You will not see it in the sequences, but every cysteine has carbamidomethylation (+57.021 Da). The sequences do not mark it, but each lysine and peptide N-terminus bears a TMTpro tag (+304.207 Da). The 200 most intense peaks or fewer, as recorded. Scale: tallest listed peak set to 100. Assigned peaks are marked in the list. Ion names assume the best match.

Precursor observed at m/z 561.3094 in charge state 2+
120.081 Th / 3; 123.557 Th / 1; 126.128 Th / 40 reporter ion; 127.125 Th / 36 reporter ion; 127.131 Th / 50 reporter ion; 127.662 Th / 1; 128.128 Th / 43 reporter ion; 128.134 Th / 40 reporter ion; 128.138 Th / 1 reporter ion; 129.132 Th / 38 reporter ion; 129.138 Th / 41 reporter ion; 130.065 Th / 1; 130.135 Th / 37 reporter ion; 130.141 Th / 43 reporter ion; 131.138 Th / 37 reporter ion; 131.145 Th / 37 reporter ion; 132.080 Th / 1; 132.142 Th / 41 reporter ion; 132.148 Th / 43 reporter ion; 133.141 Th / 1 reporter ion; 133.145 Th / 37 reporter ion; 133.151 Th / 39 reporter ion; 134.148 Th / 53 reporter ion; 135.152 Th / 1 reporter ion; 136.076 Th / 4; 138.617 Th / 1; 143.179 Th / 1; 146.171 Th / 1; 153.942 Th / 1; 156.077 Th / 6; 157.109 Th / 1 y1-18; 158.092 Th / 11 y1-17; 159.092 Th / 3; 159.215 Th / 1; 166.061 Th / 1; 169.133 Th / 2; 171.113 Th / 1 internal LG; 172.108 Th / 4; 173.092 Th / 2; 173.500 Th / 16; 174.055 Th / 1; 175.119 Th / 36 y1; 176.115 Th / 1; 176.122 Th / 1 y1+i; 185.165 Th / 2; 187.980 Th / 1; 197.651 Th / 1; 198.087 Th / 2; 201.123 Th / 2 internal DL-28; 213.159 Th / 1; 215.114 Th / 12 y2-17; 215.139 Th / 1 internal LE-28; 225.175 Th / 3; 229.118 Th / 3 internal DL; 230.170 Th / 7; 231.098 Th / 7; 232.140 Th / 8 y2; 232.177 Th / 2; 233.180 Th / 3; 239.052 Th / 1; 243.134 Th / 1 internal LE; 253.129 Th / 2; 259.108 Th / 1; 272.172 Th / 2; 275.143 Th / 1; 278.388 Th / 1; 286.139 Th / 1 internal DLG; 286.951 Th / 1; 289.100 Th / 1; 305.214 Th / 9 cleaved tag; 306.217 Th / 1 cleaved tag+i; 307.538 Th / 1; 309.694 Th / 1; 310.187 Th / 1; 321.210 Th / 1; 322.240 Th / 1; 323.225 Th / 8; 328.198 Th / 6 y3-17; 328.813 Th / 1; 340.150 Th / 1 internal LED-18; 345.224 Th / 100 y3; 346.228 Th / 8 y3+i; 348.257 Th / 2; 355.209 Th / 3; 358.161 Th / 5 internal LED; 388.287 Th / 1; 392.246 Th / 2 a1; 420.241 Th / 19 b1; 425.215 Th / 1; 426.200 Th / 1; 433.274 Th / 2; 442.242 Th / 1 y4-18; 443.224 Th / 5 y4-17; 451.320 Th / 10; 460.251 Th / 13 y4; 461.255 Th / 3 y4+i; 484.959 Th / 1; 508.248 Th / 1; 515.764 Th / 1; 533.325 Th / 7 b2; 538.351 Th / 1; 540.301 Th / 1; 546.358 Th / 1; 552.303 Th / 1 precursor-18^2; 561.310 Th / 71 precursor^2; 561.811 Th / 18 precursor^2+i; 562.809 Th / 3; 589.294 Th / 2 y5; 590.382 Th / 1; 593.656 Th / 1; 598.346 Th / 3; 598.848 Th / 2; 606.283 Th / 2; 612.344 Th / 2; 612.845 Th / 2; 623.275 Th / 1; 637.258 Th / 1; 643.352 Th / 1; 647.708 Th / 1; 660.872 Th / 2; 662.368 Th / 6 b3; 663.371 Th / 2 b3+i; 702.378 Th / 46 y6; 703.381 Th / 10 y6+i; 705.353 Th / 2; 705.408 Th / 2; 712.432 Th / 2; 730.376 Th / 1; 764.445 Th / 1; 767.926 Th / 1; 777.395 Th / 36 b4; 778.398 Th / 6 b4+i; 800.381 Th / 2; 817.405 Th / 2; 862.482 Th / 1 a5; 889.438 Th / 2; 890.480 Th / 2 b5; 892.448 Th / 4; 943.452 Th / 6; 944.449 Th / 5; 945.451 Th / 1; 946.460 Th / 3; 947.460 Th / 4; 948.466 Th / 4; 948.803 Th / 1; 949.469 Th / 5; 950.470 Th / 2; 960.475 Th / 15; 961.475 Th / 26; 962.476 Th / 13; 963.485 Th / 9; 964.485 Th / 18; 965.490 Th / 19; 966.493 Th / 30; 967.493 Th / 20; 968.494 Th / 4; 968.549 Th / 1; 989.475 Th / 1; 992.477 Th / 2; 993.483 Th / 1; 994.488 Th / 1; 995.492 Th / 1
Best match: DLEDLGR
Confidence: almost certain, 99%
Mods: only the fixed ones
Chemical formula: C41[13C]7H81N11[15N]2O17
Calculated monoisotopic mass: 1120.6049 Da
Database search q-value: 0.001
Protein: Ribonuclease L (2',5'-oligoisoadenylate synthetase-dependent) (Rnasel, A6ICV9)
Residues: 523-529
Protein's organism: Rattus norvegicus

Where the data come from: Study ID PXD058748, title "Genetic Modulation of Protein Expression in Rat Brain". Sample from Rattus norvegicus. The sample: material: whole brain. Proteins were digested with trypsin. The measurements used Orbitrap Fusion as the mass spectrometer and HCD for fragmentation.